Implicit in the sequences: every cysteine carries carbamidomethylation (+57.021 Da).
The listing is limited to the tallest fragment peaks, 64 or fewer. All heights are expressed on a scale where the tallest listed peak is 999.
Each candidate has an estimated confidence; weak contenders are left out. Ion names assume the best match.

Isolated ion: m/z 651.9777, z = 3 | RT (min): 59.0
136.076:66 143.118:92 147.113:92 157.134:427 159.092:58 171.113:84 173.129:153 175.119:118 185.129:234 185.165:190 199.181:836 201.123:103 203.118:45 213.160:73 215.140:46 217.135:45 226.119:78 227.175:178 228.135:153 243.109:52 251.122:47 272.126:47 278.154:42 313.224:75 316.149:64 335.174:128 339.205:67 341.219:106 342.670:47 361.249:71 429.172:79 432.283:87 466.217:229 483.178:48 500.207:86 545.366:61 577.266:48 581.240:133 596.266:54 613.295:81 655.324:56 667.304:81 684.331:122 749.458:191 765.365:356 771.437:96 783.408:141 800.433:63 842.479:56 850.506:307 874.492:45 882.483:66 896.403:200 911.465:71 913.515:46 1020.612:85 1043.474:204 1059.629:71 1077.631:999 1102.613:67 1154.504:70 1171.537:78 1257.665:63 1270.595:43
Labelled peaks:
147.113 → y1+
157.134 → a2+
185.129 → b2+
278.154 → y2+
335.174 → y3+
429.172 → int(ADNQ)
466.217 → y4+
577.266 → y10-H2O++
581.240 → y5+
596.266 → b6-NH3+
613.295 → b6+
667.304 → b7-NH3+
684.331 → b7+
765.365 → y7+
783.408 → b8+
896.403 → y8+
911.465 → b9+
1043.474 → y9+
1154.504 → y10-NH3+
1171.537 → y10+
1270.595 → y11+
Best candidate: AIADNQAVQFMLADMGMK
ID confidence: 99%
Calculated monoisotopic mass: 1952.9158 Da
Precursor error: -2.3 ppm
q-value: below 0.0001
Organism: Frankia alni
Order taken from the database: A1-I2, A3-Q6, L12-A13
Probable co-eluting peptide: LIGGLTGFLATLK, charge 2, m/z 652.40; its peaks: b2+ 227.175, b4+ 341.219, y4+ 432.283, y5+ 545.366, y7+ 749.458, y8+ 850.506, y10+ 1020.612, y11+ 1077.631

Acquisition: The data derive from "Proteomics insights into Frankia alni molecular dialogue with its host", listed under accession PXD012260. Species of origin: Frankia alni ACN14a. Sample details: strain: ACN14a. The proteins underwent trypsin digestion. Mass spectrometer: Q Exactive.